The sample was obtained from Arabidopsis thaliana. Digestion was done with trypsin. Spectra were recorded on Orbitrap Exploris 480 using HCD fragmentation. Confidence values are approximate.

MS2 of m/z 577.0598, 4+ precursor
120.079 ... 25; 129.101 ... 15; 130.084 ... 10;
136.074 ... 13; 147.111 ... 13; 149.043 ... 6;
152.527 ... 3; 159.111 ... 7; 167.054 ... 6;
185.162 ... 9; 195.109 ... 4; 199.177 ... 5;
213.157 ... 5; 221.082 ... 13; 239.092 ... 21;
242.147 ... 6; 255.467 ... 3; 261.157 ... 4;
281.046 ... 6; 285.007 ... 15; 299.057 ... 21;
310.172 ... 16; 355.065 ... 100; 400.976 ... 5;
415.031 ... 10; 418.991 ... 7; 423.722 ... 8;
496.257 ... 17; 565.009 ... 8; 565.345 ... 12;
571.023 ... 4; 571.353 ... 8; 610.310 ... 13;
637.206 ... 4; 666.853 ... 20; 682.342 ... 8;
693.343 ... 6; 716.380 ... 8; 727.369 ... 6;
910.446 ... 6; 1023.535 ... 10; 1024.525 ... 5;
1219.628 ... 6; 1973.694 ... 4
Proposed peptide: LQKENNFVILDVRPEAEYK
Confidence: 90%
Also possible: none in contention
PTMs: none; Calculated monoisotopic mass: 2304.2114 Da; Precursor error: -0.6 ppm; Protein: Rhodanese-like domain-containing protein 14, chloroplastic (At4g27700, Q94A65); Residues: 85-103; Taxon: Arabidopsis thaliana; Order not fixed by the main ion series: L1-Q2, K3-N6, L10-D11, V12-E17
Explained peaks: 120.079: imm. F, 129.101: y1-H2O, 130.084: y1-NH3, 136.074: imm. Y, 147.111: y1, 242.147: b2, 310.172: y2, 496.257: y8++, 610.310: y10++, 666.853: y11++, 716.380: y12++, 727.369: b6, 1023.535: y17-H2O++, 1219.628: y10